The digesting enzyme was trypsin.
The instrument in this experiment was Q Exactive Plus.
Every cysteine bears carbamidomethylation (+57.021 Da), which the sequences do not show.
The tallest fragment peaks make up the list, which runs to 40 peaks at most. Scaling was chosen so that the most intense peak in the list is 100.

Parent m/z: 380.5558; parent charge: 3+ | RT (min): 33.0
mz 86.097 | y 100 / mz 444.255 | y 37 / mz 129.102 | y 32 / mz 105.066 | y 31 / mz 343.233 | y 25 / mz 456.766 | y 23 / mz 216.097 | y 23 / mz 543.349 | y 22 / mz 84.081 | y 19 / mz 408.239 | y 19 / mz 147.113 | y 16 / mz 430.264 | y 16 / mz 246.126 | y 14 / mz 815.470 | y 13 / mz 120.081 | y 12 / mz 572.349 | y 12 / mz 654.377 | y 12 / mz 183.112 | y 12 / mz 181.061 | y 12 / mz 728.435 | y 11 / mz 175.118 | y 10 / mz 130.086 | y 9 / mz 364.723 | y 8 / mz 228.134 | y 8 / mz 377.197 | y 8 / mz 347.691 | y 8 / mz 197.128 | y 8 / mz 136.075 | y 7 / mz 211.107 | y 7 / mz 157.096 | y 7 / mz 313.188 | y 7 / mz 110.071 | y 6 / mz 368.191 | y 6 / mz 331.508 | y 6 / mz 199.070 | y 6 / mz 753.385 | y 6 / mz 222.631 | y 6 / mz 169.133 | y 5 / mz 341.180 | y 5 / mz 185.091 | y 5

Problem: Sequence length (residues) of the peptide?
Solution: Length: 11 residues.

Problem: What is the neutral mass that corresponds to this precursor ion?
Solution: The calculation (m/z − 1.00728) × 3 returns 1138.646 Da.

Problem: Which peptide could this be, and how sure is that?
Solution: INPSGVKPTAR, probability 99%

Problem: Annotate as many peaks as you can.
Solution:
ion	m/z
Imm-K-NH3	84.08
Imm-L/I	86.10
internal GV-CO	129.10
internal GV	157.10
y1	175.12
internal PS	185.09
b2-NH3	211.11
y4^2	222.63
b2	228.13
internal PSGV	341.18
y7^2	364.72
y8^2	408.24
y4	444.26
y9^2	456.77
y5	572.35
y7	728.44
y8	815.47

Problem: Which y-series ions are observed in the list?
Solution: y1, y4, y5, y7, y8 and y9.

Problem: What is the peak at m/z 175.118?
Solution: m/z 175.118 = y1; the last residue (R), charge 1+.

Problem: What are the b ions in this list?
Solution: b2.